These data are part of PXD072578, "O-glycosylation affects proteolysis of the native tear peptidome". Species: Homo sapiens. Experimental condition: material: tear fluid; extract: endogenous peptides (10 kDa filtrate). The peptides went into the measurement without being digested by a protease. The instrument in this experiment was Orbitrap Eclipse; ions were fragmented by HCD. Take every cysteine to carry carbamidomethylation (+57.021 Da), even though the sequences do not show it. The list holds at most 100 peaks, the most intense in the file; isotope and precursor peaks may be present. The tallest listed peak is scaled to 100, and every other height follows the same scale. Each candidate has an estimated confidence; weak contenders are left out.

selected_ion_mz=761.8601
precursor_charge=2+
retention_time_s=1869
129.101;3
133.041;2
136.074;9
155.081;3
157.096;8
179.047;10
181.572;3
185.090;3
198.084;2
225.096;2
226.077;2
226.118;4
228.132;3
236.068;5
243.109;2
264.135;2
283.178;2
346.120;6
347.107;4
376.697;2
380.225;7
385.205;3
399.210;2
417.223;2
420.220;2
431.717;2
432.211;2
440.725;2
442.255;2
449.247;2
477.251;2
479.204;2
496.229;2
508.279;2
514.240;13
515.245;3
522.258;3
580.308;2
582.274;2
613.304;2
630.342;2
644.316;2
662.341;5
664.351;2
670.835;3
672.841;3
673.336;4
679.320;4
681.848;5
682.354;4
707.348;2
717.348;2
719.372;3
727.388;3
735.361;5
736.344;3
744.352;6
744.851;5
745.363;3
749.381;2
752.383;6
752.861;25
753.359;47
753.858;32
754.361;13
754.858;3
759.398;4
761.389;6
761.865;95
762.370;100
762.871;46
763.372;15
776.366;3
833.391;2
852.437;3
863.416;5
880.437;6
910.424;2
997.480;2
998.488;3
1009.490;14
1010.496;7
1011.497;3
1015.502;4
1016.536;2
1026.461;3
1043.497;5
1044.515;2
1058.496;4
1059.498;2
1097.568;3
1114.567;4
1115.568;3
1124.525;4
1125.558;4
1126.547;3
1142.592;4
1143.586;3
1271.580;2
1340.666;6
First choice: QNRDVRQYVQGC
Match probability: 0.99
PTMs: only the fixed ones
Chemical formula: C61H99N23O21S
Calculated mass: 1521.7107 Da
Source protein: Lysozyme C (LYZ, P61626)
Residues: 135-146
Measured neutral mass: 1521.706 Da
Order not fixed by the main ion series: Q1-N2, Q7-V9
Peak annotations:
- y1, 179.047
- y2, 236.068
- y7, 910.424
- y8, 1009.490
- y9, 1124.525
- b2, 243.109
- b3, 399.210
- b4, 514.240
- b5, 613.304
- b6^2, 385.205
- b9^2, 580.308
- b11^2, 672.841
- y3-H2O, 346.120
- y3-NH3, 347.107
- b2-H2O, 225.096
- b4-H2O, 496.229
- b6-NH3, 752.383
- b6-NH3^2, 376.697
- b7-NH3, 880.437
- b7-NH3^2, 440.725
- b8-NH3, 1043.497
- b8-NH3^2, 522.258
- b9-NH3, 1142.592
- prec-H2O^2, 752.861
- prec-NH3^2, 753.359
- prec^2, 761.865
- internal-VQ, 228.132
- immonium C(cam), 133.041
- immonium Y, 136.074
- b4 13C, 515.245
- prec-NH3^2 13C, 753.858
- prec-NH3^2 13C2, 754.361
- prec-NH3^2 13C3, 754.858
- prec^2 13C, 762.370
- prec^2 13C2, 762.871
- prec^2 13C3, 763.372
- y8 13C, 1010.496
- y8 13C2, 1011.497
- b9-NH3 13C, 1143.586